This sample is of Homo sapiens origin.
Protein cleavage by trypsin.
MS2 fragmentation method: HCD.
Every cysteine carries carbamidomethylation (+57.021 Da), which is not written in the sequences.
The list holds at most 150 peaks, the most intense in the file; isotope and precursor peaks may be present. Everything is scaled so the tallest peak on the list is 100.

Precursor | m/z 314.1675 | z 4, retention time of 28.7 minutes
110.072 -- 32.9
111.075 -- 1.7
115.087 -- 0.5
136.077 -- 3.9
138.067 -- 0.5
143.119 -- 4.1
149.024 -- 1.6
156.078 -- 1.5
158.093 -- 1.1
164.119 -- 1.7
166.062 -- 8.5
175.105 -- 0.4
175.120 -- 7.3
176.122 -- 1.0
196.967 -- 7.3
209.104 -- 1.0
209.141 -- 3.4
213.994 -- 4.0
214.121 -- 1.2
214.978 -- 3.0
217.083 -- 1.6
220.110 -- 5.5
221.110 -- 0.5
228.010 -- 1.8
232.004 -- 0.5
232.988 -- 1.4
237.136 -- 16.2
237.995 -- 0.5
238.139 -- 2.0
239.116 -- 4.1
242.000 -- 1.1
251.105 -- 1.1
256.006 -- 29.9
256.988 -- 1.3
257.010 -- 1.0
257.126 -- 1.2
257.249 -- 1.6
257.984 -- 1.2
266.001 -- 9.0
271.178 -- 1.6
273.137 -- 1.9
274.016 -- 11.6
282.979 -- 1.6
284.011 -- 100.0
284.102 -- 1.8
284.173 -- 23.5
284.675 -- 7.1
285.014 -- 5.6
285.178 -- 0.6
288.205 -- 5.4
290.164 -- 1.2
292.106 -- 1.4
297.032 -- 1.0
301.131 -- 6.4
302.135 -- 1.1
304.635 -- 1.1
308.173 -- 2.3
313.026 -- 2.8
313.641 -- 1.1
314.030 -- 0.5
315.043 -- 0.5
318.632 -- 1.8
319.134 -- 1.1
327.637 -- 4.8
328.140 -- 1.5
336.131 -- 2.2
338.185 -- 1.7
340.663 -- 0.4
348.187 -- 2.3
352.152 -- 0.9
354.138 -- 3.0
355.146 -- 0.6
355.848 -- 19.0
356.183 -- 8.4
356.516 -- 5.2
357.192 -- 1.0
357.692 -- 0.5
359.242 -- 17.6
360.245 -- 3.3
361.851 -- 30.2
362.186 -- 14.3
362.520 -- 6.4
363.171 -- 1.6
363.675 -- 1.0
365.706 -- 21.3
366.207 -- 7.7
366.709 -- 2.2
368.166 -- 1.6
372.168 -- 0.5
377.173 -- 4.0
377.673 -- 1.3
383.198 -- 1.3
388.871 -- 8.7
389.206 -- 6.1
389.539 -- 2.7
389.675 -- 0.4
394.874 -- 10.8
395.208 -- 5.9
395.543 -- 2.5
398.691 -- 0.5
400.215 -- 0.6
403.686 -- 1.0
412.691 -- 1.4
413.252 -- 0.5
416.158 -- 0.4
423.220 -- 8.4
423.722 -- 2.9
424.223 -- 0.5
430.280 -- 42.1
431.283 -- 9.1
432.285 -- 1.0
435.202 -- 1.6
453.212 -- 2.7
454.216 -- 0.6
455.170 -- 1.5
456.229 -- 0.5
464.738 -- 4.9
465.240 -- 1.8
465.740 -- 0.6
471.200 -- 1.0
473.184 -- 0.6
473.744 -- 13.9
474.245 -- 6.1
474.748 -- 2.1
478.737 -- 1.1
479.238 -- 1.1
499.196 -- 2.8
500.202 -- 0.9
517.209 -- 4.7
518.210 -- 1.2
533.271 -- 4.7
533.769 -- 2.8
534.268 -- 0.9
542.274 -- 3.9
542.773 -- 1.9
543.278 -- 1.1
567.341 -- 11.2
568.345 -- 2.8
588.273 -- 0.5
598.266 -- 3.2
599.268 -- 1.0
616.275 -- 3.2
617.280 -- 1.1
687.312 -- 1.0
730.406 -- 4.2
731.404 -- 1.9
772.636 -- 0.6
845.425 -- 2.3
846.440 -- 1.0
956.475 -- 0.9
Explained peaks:
110.07  H immonium
111.08  H immonium isotope
136.08  Y immonium
143.12  a2
158.09  y1-NH3
175.12  y1
176.12  y1 isotope
209.10  int HA
209.14  int VH-CO
217.08  int TN[Deamidated]
237.14  int VH
238.14  int VH isotope
239.12  int HT
271.18  y2-NH3
273.14  int YH-CO
284.17  y5²⁺
284.68  y5²⁺ isotope
285.18  y5²⁺ 2nd isotope
288.21  y2
290.16  b3-H2O
301.13  int YH
302.14  int YH isotope
308.17  b3
338.19  int VHT
357.19  y6-NH3²⁺
357.69  y6-NH3²⁺ isotope
359.24  y3
360.25  y3 isotope
361.85  y9³⁺
362.19  y9³⁺ isotope
362.52  y9³⁺ 2nd isotope
365.71  y6²⁺
366.21  y6²⁺ isotope
366.71  y6²⁺ 2nd isotope
372.17  int YHA
394.87  y10³⁺
395.21  y10³⁺ isotope
395.54  y10³⁺ 2nd isotope
403.69  b7-H2O²⁺
412.69  b7²⁺
413.25  y4-NH3
416.16  int N[Deamidated]YH
423.22  y7²⁺
423.72  y7²⁺ isotope
424.22  y7²⁺ 2nd isotope
430.28  y4
431.28  y4 isotope
432.29  y4 2nd isotope
453.21  int VHTN[Deamidated]
454.22  int VHTN[Deamidated] isotope
464.74  y8-H2O²⁺
465.24  y8-H2O²⁺ isotope
465.74  y8-H2O²⁺ 2nd isotope
473.74  y8²⁺
474.25  y8²⁺ isotope
474.75  y8²⁺ 2nd isotope
517.21  int HTN[Deamidated]Y
518.21  int HTN[Deamidated]Y isotope
533.27  y9-H2O²⁺
533.77  y9-H2O²⁺ isotope
534.27  y9-H2O²⁺ 2nd isotope
542.27  y9²⁺
542.77  y9²⁺ isotope
543.28  y9²⁺ 2nd isotope
567.34  y5
568.35  y5 isotope
687.31  b6
730.41  y6
731.40  y6 isotope
845.43  y7
Ranking:
#1 AVHTN[Deamidated]YHAALR | 0.99
PTMs: deamidation on N5 | Molecular formula: C55H84N18O16 | Calculated monoisotopic mass: 1252.6313 Da | Source protein: 4'-phosphopantetheine phosphatase (PANK4, Q9NVE7) | Precursor neutral mass: 1252.641 Da